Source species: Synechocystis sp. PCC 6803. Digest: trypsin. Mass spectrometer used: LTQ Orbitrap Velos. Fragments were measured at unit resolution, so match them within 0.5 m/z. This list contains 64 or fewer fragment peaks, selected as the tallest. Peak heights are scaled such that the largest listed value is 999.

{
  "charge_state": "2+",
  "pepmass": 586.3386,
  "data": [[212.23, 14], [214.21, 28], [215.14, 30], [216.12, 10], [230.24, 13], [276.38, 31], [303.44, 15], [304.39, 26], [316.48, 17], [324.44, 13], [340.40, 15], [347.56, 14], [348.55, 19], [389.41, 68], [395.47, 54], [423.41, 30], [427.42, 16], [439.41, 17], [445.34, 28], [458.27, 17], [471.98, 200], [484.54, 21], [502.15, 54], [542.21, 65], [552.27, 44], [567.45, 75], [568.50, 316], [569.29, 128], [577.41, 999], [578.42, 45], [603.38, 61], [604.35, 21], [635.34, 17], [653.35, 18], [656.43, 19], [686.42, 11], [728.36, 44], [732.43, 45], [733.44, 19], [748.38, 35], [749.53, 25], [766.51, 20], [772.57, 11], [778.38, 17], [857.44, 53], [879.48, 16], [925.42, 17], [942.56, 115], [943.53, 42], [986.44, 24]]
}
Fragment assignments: y3 +LTR = 389.41, y5 +TI = 603.38, y6 +E = 732.43, y8 +PI = 942.56, y8²⁺ = 471.98, b5-NH3 = 552.27, parent-H2O²⁺ = 577.41, y5 isotope = 604.35, y6 isotope = 733.44, y8 isotope = 943.53
Candidates:
- QTPIETILTR: firm, 99%
Explained intensity: 53%; Bond coverage: 4 of 9; Protein: Uncharacterized PIN and TRAM-domain containing protein slr1972 (slr1972, P74117); Neutral mass: 1170.663 Da; Order taken from the database: Q1-T2, P3-I4, T6-I7, L8-R10